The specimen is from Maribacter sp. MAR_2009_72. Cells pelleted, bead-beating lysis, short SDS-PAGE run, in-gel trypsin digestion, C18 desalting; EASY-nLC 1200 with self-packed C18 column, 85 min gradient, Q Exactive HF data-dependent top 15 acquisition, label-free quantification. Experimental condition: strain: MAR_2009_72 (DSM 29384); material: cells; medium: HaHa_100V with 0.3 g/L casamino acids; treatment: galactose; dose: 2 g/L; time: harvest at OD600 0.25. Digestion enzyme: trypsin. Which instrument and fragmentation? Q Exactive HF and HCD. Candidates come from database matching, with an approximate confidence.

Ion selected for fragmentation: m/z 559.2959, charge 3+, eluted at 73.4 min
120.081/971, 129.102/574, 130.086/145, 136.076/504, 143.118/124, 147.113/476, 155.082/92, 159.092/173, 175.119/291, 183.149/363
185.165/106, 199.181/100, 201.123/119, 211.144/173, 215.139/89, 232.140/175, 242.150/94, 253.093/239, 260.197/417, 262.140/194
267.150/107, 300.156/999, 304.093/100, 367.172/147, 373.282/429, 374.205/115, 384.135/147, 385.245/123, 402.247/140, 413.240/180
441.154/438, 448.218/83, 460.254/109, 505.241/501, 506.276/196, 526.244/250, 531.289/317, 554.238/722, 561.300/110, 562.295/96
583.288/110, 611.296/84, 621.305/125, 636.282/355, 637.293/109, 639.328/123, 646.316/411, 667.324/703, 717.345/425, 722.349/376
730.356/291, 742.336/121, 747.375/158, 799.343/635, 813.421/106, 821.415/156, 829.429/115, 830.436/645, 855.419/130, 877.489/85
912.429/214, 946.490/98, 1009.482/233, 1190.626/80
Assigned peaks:
mz,ion
300.16,internal LAD
120.08,F immonium
830.44,y7
646.32,y5
531.29,y4
175.12,y1
730.36,b7-17
747.38,b7
402.25,y3
829.43,b8-17
583.29,b6-17
155.08,b2
1190.63,y10
Leading candidate: GPIFANFVLADEINR (99%)
Mods: none | Calculated monoisotopic mass: 1674.8730 Da | Matched intensity: 28% | Backbone bonds with an ion: 8 of 14 | Measured neutral mass: 1674.866 Da | Order taken from the database: G1-P2, I3-A5, N6-F7, L9-A10, I13-N14
Probable co-eluting peptide: DHMGIIPLYMGWDK/3 at m/z 559.27, with y1 147.11, b2 253.09, y2 262.14, b3 384.14, b4 441.15, y3 448.22, y4 505.24, b5 554.24, y5 636.28, b6 667.32, y6 799.34, y7 912.43, y8 1009.48